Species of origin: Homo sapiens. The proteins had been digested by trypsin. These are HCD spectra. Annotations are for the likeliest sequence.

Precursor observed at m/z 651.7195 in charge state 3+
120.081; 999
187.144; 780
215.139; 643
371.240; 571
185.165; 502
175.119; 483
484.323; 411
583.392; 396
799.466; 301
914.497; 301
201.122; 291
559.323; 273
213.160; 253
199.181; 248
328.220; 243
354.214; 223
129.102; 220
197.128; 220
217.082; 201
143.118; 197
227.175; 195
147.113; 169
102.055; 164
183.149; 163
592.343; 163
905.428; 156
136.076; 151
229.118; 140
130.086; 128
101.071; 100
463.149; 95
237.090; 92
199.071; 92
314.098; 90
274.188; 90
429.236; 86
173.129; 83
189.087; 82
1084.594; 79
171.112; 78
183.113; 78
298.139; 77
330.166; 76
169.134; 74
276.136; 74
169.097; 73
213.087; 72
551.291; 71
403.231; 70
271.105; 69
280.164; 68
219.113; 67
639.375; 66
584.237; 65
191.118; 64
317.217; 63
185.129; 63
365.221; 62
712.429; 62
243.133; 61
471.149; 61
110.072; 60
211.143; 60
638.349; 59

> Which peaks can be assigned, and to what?
175.119,y1
274.188,y2
371.240,y3
484.323,y4
583.392,y5
712.429,y6
799.466,y7
914.497,y8
1084.594,y10
215.139,b2
328.220,b3
354.214,y3-17
197.128,b2-18
187.144,a2
143.118,internal LG-28
171.112,internal LG
183.149,internal LP-28
185.165,internal LV-28
189.087,internal SE-28
199.071,internal SE-18
199.181,internal LL-28
201.122,internal LD-28
211.143,internal LP
213.160,internal LV
217.082,internal SE
227.175,internal LL
229.118,internal LD
243.133,internal EL
330.166,internal SEL
429.236,internal LVSE
102.055,imm E

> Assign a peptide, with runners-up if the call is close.
1. TLLLVSELGLDSEVLPVR - confident, 99%

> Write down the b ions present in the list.
b2 and b3.

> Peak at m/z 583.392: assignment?
m/z: 583.392 | Ion: y5 | Description: the last 5 residues (VLPVR), charge 1+